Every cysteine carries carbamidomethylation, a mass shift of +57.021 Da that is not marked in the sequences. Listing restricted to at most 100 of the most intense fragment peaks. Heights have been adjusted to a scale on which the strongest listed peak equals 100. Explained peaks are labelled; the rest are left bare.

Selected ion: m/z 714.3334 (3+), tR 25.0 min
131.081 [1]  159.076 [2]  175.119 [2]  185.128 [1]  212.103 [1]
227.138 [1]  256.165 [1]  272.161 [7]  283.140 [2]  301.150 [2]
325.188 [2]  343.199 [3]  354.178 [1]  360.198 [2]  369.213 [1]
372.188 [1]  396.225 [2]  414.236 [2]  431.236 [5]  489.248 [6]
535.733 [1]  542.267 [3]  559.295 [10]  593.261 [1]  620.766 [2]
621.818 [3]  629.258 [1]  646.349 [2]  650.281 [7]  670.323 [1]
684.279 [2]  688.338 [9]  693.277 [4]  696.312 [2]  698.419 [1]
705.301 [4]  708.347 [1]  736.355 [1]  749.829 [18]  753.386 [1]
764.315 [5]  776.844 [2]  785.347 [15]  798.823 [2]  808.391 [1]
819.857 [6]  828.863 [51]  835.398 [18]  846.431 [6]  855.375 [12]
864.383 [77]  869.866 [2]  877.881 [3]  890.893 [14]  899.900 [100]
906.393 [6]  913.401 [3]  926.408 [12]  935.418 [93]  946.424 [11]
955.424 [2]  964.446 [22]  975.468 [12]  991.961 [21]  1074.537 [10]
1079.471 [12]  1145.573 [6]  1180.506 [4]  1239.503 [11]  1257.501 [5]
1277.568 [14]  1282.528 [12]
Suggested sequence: unassigned
Measured neutral mass: 2139.978 Da

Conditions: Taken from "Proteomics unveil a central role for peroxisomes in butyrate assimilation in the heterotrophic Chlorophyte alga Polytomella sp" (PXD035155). Taxonomy: Polytomella sp. SAG 198.80. Experimental condition: strain: SAG 198.80; material: cells; medium: HBP medium with butyrate (1 gC/L); time: exponential growth phase. Proteins were proteolysed with trypsin. Instrument used: Q Exactive HF.